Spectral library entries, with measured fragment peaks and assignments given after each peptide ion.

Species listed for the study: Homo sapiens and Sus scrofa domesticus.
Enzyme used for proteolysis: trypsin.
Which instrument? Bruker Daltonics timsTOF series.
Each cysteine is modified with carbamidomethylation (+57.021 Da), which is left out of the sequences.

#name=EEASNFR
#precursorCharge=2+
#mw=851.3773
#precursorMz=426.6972
Mass, norm. int., Ion
249.158, 5, 
250.085, 3, 
255.109, 3, 
272.132, 7, 
289.091, 4, 
305.158, 8, y2-NH3+
307.143, 6, 
322.127, 4, 
322.182, 9, y2+
323.192, 4, 
332.173, 6, 
336.134, 6, 
381.143, 4, 
384.663, 4, 
392.196, 3, 
401.110, 4, 
402.176, 5, 
407.176, 4, 
409.184, 4, 
419.211, 14, y3-NH3+
420.208, 3, 
436.228, 23, y3+
436.276, 4, 
437.238, 3, 
437.251, 5, 
449.216, 4, 
449.237, 6, 
464.213, 4, 
472.217, 3, 
473.194, 4, 
488.248, 5, 
505.248, 5, y4-H2O+
506.248, 8, 
506.301, 5, 
523.264, 95, y4+
524.259, 11, 
524.277, 2, 
524.291, 4, 
524.723, 4, 
559.263, 14, 
559.327, 4, 
560.287, 4, 
563.289, 5, 
576.279, 6, 
576.296, 5, y5-H2O+
577.274, 16, y5-NH3+
577.291, 16, 
594.303, 100, y5+
595.344, 3, 
605.313, 6, 
626.132, 5, 
633.281, 3, 
642.252, 4, 
671.375, 5, 
683.426, 4, 
687.343, 6, 
690.353, 6, 
705.340, 14, y6-H2O+
715.367, 4, 
723.348, 16, y6+
723.372, 4, 
739.329, 4, 
751.464, 3, 
789.431, 5, 
END
Conf.: 0.99

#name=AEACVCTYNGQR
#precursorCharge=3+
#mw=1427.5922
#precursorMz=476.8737
Mass, norm. int., Ion
253.661, 3, 
271.443, 7, 
298.081, 11, 
300.156, 6, 
300.627, 12, 
314.119, 10, 
325.105, 14, 
331.150, 5, 
333.158, 13, 
341.141, 6, 
343.121, 10, 
345.144, 5, 
360.197, 13, y3+
361.116, 6, EAC internal
379.157, 7, 
380.166, 6, 
381.131, 8, 
396.145, 9, 
410.185, 11, 
412.216, 8, 
414.678, 10, 
425.245, 8, 
432.151, 8, b4+
432.163, 9, 
432.177, 14, 
441.208, 8, 
474.244, 100, y4+
474.283, 18, 
485.247, 7, 
488.211, 5, 
496.192, 7, 
501.209, 7, 
510.194, 7, 
513.215, 9, b5-H2O+
521.181, 5, 
531.223, 7, b5+
531.234, 7, 
532.266, 3, 
540.200, 7, 
548.247, 5, 
557.204, 6, 
583.357, 4, 
587.226, 4, 
615.768, 9, 
620.289, 20, y5-NH3+
637.312, 8, y5+
637.332, 6, 
638.315, 30, 
657.249, 6, 
674.220, 4, 
729.276, 9, 
738.354, 42, y6+
764.307, 5, 
775.288, 9, 
776.275, 4, 
790.361, 12, 
790.383, 4, 
863.338, 8, 
883.371, 5, 
888.451, 8, 
889.435, 10, 
898.411, 5, 
899.398, 5, 
980.427, 7, y8-NH3+
END
Conf.: 0.99